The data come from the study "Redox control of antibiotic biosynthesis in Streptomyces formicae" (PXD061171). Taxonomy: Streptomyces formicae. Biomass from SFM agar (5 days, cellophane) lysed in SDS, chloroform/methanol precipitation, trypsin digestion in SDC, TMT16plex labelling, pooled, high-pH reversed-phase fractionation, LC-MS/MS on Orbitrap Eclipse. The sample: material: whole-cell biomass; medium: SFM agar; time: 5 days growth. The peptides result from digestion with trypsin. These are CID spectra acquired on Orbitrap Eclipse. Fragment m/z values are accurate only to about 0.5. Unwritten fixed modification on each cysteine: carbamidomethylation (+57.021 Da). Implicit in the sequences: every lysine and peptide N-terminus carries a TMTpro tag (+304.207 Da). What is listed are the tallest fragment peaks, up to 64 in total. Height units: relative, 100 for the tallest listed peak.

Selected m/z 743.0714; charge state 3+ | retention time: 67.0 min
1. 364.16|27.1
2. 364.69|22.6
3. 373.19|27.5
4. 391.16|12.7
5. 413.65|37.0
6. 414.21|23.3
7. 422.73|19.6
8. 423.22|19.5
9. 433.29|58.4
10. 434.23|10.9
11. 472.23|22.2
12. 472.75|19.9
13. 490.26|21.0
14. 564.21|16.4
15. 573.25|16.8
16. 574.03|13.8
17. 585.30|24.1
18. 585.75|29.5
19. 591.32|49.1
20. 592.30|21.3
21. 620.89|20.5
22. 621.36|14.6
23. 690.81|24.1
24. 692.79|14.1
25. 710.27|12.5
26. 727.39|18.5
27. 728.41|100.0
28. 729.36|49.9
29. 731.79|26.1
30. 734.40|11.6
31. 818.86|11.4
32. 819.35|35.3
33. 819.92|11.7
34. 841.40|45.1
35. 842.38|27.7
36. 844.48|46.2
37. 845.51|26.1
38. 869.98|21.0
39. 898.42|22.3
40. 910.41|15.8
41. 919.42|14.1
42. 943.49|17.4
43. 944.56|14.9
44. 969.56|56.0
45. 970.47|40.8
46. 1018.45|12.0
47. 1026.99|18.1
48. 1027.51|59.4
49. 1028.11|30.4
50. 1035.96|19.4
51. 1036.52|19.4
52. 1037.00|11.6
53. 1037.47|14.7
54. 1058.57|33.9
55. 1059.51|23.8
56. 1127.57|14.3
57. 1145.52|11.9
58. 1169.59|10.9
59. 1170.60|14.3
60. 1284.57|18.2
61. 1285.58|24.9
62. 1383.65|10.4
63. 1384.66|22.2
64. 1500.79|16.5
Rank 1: QPNTVVDSLQIHTVTDR, probability 99%
PTMs: only the fixed ones
Molecular formula: C89[13C]7H160N26[15N]2O32
Mass error: -0.2 ppm
Matched intensity: 59%
Bonds covered: 11 of 16
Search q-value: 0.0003
Species: Streptomyces formicae
Residues the ladder does not order: P2-V5, L9-Q10, T15-D16
Assignments: 391.16 y3 | 490.26 y4 | 591.32 y5 | 728.41 y6 | 364.69 y6^2 | 841.40 y7 | 1169.59 y10 | 585.30 y10^2 | 1284.57 y11 | 1383.65 y12 | 433.29 b1 | 844.48 b5 | 943.49 b6 | 1058.57 b7 | 1145.52 b8 | 819.35 b12^2 | 869.98 b13^2 | 1027.51 b16^2 | 472.23 y4-H2O | 727.39 b4-H2O | 1127.57 b8-H2O | 620.89 b9-H2O^2 | 373.19 y3-H2O or b4^2 | 573.25 b8^2 or y5-H2O | 969.56 y8 or b15^2 | 434.23 b1 M+1 | 592.30 y5 M+1 | 729.36 y6 M+1 | 842.38 y7 M+1 | 845.51 b5 M+1 | 1059.51 b7 M+1